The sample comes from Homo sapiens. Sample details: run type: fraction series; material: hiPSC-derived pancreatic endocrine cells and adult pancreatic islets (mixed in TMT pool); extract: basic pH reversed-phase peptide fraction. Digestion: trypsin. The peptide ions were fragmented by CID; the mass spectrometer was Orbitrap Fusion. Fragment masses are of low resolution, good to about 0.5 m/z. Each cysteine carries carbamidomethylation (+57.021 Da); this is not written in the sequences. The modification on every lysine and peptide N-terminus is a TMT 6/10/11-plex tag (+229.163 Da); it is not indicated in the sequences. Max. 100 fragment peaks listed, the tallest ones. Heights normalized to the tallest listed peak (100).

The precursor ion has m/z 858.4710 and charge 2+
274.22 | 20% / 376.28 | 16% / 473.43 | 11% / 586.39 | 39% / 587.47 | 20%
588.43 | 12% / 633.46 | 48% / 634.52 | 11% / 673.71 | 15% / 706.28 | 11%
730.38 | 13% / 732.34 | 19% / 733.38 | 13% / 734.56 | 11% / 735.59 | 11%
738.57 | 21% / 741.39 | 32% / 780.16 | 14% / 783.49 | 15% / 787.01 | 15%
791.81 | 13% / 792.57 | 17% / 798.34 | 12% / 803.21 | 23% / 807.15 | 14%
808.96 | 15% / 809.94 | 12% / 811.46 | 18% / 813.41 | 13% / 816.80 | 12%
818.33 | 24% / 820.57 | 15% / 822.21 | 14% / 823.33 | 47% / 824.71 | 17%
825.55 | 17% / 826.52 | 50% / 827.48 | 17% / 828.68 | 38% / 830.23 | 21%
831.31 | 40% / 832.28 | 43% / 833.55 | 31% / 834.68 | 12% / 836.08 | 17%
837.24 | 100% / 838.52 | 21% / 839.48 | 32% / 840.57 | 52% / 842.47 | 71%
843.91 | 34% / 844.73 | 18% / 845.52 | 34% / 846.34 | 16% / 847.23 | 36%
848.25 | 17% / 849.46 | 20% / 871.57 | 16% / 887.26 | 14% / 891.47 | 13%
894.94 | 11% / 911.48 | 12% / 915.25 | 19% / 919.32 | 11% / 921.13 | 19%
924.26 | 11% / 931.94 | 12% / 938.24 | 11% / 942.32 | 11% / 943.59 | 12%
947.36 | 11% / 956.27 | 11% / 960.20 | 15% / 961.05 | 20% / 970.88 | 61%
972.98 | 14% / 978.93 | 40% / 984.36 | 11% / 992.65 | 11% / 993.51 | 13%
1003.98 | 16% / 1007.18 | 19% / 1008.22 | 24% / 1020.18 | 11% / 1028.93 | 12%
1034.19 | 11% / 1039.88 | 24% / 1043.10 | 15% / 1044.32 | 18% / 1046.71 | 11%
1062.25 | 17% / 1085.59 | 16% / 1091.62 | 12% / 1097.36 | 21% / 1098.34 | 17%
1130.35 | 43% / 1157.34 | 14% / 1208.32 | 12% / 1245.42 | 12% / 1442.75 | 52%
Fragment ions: 274.22: y2, 586.39: b4, 587.47: b4 isotope, 849.46: parent-H2O++, 1130.35: y10, 1442.75: b12
Proposed peptides:
#1 AAVDSWNAIVADVR: good, 90%
Error: +4.0 ppm
Intensity explained: 9%
Cleavages seen: 2 of 13
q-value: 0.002
Protein match: E3 ubiquitin-protein ligase DZIP3 (DZIP3, Q86Y13)
Location: 907-920
Taxon: Homo sapiens
Measured neutral mass: 1714.927 Da
Stretches of unproven order: A1-D4, S5-D12, V13-R14